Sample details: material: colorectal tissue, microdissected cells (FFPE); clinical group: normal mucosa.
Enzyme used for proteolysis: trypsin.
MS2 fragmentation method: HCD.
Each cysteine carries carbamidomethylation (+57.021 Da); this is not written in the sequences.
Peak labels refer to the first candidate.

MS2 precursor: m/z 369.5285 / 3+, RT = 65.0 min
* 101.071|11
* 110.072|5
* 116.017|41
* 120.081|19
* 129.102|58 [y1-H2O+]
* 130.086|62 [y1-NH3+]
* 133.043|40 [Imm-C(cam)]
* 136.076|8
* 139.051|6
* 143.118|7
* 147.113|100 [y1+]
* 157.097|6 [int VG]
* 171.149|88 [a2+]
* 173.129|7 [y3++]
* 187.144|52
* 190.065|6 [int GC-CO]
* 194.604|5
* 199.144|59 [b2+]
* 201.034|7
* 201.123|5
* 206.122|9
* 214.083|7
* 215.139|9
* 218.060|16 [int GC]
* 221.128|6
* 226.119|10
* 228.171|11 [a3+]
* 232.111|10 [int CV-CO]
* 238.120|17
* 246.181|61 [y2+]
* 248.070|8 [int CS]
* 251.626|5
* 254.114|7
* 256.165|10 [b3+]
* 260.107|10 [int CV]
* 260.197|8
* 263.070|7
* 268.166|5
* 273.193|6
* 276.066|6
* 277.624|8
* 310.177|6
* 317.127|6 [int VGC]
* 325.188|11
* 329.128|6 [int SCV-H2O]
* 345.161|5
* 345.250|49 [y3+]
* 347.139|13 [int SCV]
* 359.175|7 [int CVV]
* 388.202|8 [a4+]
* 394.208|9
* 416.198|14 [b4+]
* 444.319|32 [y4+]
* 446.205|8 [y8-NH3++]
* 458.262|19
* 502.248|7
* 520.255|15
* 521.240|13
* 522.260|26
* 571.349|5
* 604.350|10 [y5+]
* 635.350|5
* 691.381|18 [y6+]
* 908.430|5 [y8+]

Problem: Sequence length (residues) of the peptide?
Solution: It has 10 residues.

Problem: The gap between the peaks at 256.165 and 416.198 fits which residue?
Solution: Observed difference: 160.033. Matching residue: cysteine (C) with carbamidomethylation. Residue mass: 160.031.

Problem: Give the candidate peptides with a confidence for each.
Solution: VVGCSCVVVK
How sure: 0.99
Also possible: nothing close

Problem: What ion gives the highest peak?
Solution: That's y1+ at m/z 147.113, in other words the last residue (K), charge 1+.

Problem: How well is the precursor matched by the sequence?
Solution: The calculated m/z comes out at 369.5281, for an error of +1.2 ppm.

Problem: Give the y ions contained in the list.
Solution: y1, y2, y3, y4, y5, y6 and y8.

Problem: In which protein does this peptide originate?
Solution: Small ribosomal subunit protein eS12 (RPS12, P25398), residues 103 to 112.